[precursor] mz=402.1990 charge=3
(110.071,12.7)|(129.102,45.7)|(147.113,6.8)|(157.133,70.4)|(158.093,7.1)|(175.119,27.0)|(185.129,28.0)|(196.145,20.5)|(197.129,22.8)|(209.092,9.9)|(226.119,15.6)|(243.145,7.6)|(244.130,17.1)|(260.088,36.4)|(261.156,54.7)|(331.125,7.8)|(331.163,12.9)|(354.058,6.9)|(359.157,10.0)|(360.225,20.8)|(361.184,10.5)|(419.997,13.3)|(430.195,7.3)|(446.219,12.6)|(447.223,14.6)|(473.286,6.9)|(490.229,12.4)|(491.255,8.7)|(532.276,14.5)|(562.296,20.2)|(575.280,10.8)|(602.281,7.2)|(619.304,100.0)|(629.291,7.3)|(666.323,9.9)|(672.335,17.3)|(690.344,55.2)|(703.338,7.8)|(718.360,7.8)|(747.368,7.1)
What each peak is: y1 +R = 175.119, y3 +AD = 361.184, y4 +E = 490.229, y6 +KE = 747.368, y1-NH3 = 158.093, y7-NH3++ = 430.195
Rank 1: QISEKEEADR [90%]
PTMs: none; Formula: C48H81N15O21; Theoretical neutral mass: 1203.5731 Da; Precursor mass error: +1.7 ppm; Share of listed intensity explained: 9%; Backbone bonds with an ion: 4 of 9; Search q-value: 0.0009; Source protein: Probable fatty acid synthase Fas (Fatty acid synthetase) (fas, P95029); Measured neutral mass: 1203.575 Da
Further peaks fit a co-eluting peptide: LASGDVNK, charge 2, m/z 402.22; its peaks: y1 = 147.113, b2 = 185.129, y2 = 261.156, y3 = 360.225, y5 = 532.276, y6 = 619.304, y7 = 690.344

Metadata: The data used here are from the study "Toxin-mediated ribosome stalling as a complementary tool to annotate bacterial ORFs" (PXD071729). Species: Mycobacterium tuberculosis H37Rv. Protein cleavage by trypsin. MS instrument: Orbitrap Eclipse.